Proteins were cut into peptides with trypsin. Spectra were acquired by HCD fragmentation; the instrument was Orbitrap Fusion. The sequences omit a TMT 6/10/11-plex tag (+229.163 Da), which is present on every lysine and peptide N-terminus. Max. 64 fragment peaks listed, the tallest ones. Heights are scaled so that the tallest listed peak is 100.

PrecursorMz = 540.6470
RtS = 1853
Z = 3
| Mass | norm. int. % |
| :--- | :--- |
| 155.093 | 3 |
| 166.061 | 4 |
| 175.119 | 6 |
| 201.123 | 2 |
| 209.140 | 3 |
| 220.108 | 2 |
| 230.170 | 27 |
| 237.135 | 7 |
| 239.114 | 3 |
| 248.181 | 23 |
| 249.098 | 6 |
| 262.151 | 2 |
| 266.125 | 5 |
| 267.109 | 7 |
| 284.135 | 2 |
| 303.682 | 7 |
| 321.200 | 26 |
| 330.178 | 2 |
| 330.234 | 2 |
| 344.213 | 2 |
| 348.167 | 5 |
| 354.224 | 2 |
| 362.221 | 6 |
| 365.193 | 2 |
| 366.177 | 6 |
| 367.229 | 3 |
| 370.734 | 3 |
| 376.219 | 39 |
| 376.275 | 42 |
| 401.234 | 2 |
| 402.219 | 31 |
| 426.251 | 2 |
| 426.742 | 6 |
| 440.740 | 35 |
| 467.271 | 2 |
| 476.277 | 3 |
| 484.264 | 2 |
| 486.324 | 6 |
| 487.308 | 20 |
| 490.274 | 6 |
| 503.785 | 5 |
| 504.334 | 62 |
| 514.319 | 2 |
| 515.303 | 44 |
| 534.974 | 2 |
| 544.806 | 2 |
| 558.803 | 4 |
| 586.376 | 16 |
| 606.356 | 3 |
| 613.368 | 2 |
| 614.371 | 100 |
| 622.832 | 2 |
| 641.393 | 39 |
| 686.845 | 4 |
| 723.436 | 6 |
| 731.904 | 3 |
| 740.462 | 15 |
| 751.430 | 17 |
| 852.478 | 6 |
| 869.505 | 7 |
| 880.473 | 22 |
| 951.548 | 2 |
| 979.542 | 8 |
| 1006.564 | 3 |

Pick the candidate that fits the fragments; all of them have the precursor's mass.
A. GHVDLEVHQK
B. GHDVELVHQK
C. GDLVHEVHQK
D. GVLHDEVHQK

Option C, GDLVHEVHQK.

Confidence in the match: near certain, 99%
Ion assignments: b4 614.371, y2 504.334, b3 515.303, y1 376.275, y3 641.393, b5++ 376.219, b6++ 440.740, b2 402.219, whole tag 230.170, y3++ 321.200, b6 880.473, a3 487.308, b5 751.430, a4 586.376, y4 740.462, b7 979.542, internal-HE 267.109, internal-VH 237.135, y5 869.505, y4-NH3 723.436, y5-NH3++ 426.742, y4-NH3++ 362.221, y5-NH3 852.478, internal-VHE 366.177, b7++ 490.274, internal-HE-H2O 249.098, y2-H2O 486.324, internal-VHE-H2O 348.167, internal-HQ 266.125, y6++ 503.785, b8++ 558.803, y4++ 370.734, internal-HE-CO 239.114, internal-VH-CO 209.140, y6 1006.564, y7-NH3++ 544.806, y5-H2O++ 426.251, a7 951.548, precursor-NH3+++ 534.974, internal-VHQ 365.193, b9++ 622.832